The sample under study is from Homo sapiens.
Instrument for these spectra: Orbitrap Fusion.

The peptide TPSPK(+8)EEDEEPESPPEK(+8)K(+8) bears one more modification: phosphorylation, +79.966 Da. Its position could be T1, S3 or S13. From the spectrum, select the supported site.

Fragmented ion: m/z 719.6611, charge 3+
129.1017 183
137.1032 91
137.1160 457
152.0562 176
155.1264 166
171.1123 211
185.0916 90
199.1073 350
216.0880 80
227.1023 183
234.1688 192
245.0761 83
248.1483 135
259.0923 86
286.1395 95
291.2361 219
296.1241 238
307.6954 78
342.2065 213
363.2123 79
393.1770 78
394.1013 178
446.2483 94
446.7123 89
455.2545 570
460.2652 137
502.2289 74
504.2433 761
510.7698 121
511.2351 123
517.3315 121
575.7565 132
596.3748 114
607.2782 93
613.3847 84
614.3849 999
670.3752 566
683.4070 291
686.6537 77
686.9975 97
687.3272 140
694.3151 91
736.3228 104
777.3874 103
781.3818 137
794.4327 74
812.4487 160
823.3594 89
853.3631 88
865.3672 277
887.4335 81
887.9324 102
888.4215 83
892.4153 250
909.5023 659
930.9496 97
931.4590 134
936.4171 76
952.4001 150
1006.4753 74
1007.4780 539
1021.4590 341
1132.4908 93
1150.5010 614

The residue carrying it is S13: TPSPK(+8)EEDEEPES(ph)PPEK(+8)K(+8). When tested against y8^2 at 504.2433, y8 at 1007.4780 and b10 at 1150.5010, the placement at S13 holds and the placement at S3 does not. The observation of y8^2 at 504.2433, y8 at 1007.4780 and b10 at 1150.5010 is consistent with S13 and inconsistent with T1.

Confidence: 0.99
Ions assigned: 137.1160 y1-H2O, 155.1264 y1, 171.1123 a2, 185.0916 internal PS, 199.1073 b2, 227.1023 internal EP, 234.1688 internal PK(+8), 245.0761 internal ED, 259.0923 internal EE, 286.1395 b3, 291.2361 y2, 307.6954 y5^2, 342.2065 y6-H3PO4^2, 363.2123 internal PK(+8)E, 394.1013 internal PES(ph), 446.7123 b8^2, 455.2545 y8-H3PO4^2, 460.2652 internal PPEK(+8), 502.2289 b9-H2O^2, 504.2433 y8^2, 511.2351 b9^2, 517.3315 y4, 575.7565 b10^2, 596.3748 y5-H2O, 607.2782 internal PK(+8)EED, 614.3849 y5, 683.4070 y6-H3PO4, 686.9975 prec-H3PO4^3, 687.3272 prec-H3PO4^3 iso1, 736.3228 internal PK(+8)EEDE, 777.3874 b7, 781.3818 y6, 812.4487 y7-H3PO4, 887.4335 y15-H3PO4^2, 887.9324 y15-H3PO4^2 iso1, 888.4215 y15-H3PO4^2 iso2, 892.4153 b8, 909.5023 y8-H3PO4, 930.9496 y16-H3PO4^2, 931.4590 y16-H3PO4^2 iso1, 936.4171 y15^2, 1007.4780 y8, 1021.4590 b9, 1132.4908 b10-H2O, 1150.5010 b10